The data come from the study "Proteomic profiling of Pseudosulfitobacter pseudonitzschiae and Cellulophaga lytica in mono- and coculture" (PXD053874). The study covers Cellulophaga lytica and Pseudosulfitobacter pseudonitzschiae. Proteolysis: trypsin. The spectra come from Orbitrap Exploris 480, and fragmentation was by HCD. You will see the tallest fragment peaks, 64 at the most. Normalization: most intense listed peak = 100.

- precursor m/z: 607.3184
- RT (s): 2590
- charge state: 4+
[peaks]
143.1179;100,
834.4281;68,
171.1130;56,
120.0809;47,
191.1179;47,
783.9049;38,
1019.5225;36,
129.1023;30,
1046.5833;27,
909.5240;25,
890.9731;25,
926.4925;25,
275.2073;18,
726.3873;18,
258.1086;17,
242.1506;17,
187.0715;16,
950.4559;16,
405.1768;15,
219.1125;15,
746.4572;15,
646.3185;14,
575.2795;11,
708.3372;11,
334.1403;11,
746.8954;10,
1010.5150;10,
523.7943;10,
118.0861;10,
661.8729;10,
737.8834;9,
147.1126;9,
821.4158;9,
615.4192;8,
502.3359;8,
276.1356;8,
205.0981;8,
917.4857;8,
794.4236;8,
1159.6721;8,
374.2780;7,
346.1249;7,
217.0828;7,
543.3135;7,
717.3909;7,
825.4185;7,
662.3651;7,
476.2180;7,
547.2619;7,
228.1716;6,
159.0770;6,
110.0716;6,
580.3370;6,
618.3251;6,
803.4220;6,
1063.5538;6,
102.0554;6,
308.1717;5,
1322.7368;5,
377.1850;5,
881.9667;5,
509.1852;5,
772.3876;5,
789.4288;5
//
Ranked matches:
1. AVAFGEALTDEYLHYMIQVKK - near certain
Chemical formula: C112H172N26O32S
Monoisotopic mass: 2425.2352 Da
Error: +3.8 ppm
Matched intensity: 87%
Backbone bonds with an ion: 18 of 20
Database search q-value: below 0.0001
Measured neutral mass: 2425.244 Da
Order not shown by the fragments: A1-V2, G5-E6
Annotation:
mz,ion
147.1126,y1 +K
275.2073,y2 +K
374.2780,y3 +V
502.3359,y4 +Q
615.4192,y5 +I
746.4572,y6 +M
909.5240,y7 +Y
1046.5833,y8 +H
523.7943,y8 2+
1159.6721,y9 +L
580.3370,y9 2+
1322.7368,y10 +Y
661.8729,y10 2+
726.3873,y11 2+ +E
783.9049,y12 2+ +D
834.4281,y13 2+ +T
890.9731,y14 2+ +L
926.4925,y15 2+ +A
1019.5225,y17 2+ +GE
171.1130,b2 +AV
242.1506,b3 +A
575.2795,b6 +FGE
646.3185,b7 +A
129.1023,y1-H2O
717.3909,y11-H2O 2+
825.4185,y13-H2O 2+
881.9667,y14-H2O 2+
917.4857,y15-H2O 2+
1010.5150,y17-H2O 2+
143.1179,a2
618.3251,a7
159.0770,int(GE-CO)
187.0715,int(GE)
191.1179,int(AF-CO)
205.0981,int(FG)
217.0828,int(TD)
219.1125,int(AF)
228.1716,int(VK)
258.1086,int(GEA)
276.1356,int(AFG)
334.1403,int(FGE)
346.1249,int(TDE)
405.1768,int(AFGE)
509.1852,int(TDEY)
102.0554,E immonium
110.0716,H immonium
120.0809,F immonium